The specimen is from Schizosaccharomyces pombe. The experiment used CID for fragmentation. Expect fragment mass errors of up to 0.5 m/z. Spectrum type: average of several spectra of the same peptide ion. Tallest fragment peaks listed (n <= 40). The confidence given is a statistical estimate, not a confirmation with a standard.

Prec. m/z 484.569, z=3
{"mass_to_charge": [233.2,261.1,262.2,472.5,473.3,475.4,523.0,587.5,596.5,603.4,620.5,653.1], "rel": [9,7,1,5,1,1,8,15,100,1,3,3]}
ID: FLFTGHEDGSVSR
Match confidence: very high
Elemental formula: C64H94N18O21 | Explained intensity: 87% | Bonds covered: 5 of 12 | Protein's organism: Schizosaccharomyces pombe | Stretches of unproven order: G5-E7, D8-R13
Fragment ions: 620.5 y6, 472.5 y9 2+, 523.0 y10 2+, 596.5 y11 2+, 653.1 y12 2+, 261.1 b2, 233.2 a2